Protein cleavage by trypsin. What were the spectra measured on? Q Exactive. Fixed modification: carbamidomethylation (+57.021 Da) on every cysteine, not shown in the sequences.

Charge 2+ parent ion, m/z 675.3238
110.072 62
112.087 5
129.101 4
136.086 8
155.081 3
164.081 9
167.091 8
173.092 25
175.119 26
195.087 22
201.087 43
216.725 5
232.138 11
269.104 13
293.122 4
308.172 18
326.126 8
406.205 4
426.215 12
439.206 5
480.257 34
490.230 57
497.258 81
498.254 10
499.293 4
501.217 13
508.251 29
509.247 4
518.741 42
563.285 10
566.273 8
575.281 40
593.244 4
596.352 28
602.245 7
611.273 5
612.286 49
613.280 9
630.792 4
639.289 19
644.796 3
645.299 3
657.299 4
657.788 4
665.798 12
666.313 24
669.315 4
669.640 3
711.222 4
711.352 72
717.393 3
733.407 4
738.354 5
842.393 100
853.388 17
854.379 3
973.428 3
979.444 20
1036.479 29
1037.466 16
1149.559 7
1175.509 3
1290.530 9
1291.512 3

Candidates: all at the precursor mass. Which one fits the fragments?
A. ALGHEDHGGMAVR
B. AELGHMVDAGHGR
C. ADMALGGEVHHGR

B: AELGHMVDAGHGR. Looking at matched b and y ions, we get 4 for A, 19 for B and 3 for C.

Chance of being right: 99%
What each peak is:
Imm-H 110.07
Imm-R-NH3 112.09
internal GH-CO 167.09
a2 173.09
y1 175.12
internal GH 195.09
b2 201.09
y2 232.14
internal HM 269.10
internal LGH 308.17
internal GHM 326.13
y4 426.22
a5 480.26
y9²⁺ 490.23
y5 497.26
b5 508.25
y10²⁺ 518.74
y11-H2O²⁺ 566.27
y11²⁺ 575.28
y6 612.29
y12-H2O²⁺ 630.79
b6 639.29
precursor-H2O²⁺ 666.31
y7 711.35
b7 738.35
y8 842.39
b8 853.39
y9 979.44
y10 1036.48
y11 1149.56
b12 1175.51